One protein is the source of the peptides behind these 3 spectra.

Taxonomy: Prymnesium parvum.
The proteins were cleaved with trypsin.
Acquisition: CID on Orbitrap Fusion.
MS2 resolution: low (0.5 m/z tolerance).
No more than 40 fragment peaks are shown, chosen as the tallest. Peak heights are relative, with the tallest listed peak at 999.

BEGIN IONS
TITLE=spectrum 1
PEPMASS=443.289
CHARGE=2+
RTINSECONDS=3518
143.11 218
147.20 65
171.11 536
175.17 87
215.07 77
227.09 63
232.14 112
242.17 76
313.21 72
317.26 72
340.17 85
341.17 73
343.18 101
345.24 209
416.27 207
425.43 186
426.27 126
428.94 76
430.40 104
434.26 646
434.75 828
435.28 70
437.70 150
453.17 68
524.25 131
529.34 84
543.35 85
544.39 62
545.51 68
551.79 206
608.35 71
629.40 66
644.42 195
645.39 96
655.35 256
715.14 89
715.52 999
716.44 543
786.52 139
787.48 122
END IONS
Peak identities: 147.20 (y1), 317.26 (y3), 430.40 (y4), 543.35 (y5), 644.42 (y6), 715.52 (y7), 786.52 (y8), 171.11 (b2), 242.17 (b3), 343.18 (b4), 143.11 (a2), 434.75 (precursor-H2O++), 645.39 (y6 isotope), 716.44 (y7 isotope)
Sequences that fit:
  VAATLLAVK | 99%

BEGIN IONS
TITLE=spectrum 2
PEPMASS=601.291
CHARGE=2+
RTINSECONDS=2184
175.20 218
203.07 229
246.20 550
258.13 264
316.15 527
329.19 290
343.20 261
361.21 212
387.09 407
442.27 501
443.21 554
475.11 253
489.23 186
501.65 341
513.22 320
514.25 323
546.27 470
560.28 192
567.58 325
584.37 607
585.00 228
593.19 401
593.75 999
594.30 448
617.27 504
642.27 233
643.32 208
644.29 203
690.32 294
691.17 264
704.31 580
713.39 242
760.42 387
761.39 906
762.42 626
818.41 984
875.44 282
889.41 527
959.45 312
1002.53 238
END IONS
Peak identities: 175.20 (y1), 246.20 (y2), 361.21 (y3), 489.23 (y4), 560.28 (y5), 760.42 (y7), 258.13 (b3), 329.19 (b4), 442.27 (b5), 513.22 (b6), 642.27 (b7), 713.39 (b8), 343.20 (y3-H2O)
Sequences that fit:
  ADAAIAEAQDAR | 99%

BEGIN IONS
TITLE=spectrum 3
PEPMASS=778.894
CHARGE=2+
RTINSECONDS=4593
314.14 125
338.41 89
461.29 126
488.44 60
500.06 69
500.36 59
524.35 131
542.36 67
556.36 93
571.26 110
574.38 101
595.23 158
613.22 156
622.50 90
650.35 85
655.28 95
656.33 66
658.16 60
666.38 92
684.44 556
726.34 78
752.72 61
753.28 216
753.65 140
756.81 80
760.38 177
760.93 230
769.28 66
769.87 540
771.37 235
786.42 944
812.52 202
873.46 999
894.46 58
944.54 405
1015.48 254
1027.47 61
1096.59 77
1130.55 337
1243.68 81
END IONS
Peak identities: 461.29 (y4), 574.38 (y5), 786.42 (y7), 873.46 (y8), 944.54 (y9), 1015.48 (y10), 1130.55 (y11), 1243.68 (y12), 622.50 (y12++), 314.14 (b3), 542.36 (b5), 613.22 (b6), 684.44 (b7), 771.37 (b8), 1096.59 (b11), 556.36 (y5-H2O), 524.35 (b5-H2O), 595.23 (b6-H2O), 666.38 (b7-H2O), 769.87 (precursor-H2O++)
Sequences that fit:
  EALIDAASPDIANTR | 99%

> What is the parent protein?
Uncharacterized protein (AB1Y20_012737, A0AB34ILH2).